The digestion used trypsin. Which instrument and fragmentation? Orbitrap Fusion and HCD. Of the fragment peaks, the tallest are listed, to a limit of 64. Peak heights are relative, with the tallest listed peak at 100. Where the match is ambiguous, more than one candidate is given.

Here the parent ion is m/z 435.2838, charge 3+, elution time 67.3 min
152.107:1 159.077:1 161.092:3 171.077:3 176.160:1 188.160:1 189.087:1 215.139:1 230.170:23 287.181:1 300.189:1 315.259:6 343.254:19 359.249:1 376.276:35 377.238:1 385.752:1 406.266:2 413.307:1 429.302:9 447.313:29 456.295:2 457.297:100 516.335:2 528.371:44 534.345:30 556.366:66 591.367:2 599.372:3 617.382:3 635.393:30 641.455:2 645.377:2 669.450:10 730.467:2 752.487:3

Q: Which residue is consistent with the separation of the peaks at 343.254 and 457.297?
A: It works out to 114.043, which fits asparagine (N) (residue mass 114.043).

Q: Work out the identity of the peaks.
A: 376.276 [y1 +K(+229.16)], 447.313 [y2 +A], 534.345 [y3 +S], 635.393 [y4 +T], 343.254 [b1 +(+229.16)-L], 457.297 [b2 +N], 556.366 [b3 +V], 669.450 [b4 +L], 359.249 [y1-NH3], 516.335 [y3-H2O], 617.382 [y4-H2O], 730.467 [y5-H2O], 752.487 [b5-H2O], 315.259 [a1], 429.302 [a2], 528.371 [a3], 641.455 [a4], 159.077 [int SA], 161.092 [int TS-CO], 171.077 [int TS-H2O], 189.087 [int TS], 215.139 [int LT], 230.170 [intact tag]

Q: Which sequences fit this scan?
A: {"(+229.16)-LNVLTSAK(+229.16)": "99%"}

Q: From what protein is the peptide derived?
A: LD30822p (Dmel\CG6293, Q9VH02), residues 291 to 298.

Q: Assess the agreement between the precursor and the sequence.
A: Theoretical m/z 435.2832; mass error +1.4 ppm.

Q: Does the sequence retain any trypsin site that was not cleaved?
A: Missed cleavages: none.